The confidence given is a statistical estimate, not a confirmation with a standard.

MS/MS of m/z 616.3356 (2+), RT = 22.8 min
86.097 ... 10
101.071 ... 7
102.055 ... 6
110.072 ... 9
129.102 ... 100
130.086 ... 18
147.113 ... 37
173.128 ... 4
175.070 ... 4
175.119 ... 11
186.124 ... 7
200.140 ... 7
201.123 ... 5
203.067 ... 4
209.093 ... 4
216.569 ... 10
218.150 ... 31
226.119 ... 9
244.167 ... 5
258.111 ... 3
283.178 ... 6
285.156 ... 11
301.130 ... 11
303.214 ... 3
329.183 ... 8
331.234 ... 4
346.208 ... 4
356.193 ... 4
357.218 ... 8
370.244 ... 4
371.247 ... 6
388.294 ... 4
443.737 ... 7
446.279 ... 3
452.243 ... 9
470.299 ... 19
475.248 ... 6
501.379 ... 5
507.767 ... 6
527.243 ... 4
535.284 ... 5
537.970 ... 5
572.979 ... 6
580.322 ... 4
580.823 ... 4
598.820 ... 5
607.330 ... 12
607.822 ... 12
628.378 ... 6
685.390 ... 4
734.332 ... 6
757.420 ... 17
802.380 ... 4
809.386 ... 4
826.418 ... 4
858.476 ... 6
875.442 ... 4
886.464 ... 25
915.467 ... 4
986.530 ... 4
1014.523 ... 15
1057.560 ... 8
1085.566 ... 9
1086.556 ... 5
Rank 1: LSRLSAEEQAK (almost certain, 99%)
Chemical formula: C51H90N16O19
Monoisotopic mass: 1230.6568 Da
Error: -0.1 ppm
Intensity explained: 62%
Neutral mass: 1230.657 Da
Fragment matches:
86.097 imm L/I
101.071 imm Q
102.055 imm E
129.102 y1-H2O
130.086 y1-NH3
147.113 y1
173.128 a2
200.140 y2-H2O
201.123 b2
218.150 y2
258.111 internal-EQ
329.183 y3-NH3
346.208 y3
443.737 b8^2+
475.248 y4
507.767 b9^2+
607.330 precursor-H2O^2+
607.822 precursor-NH3^2+
628.378 b6
757.420 b7
875.442 y8
886.464 b8
986.530 a9
1014.523 b9
1057.560 a10
1085.566 b10

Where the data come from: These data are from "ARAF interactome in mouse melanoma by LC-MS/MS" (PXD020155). Material from Mus musculus was analysed. Experimental condition: strain: NRAS-mutated mouse melanoma cells; material: cultured melanoma cells; medium: HAM F-12 with 10% fetal bovine serum; extract: anti-ARAF immunoprecipitation, on-bead tryptic digest. The peptides come from proteins digested with trypsin. The instrument was Q Exactive HF-X, and the fragmentation method was HCD.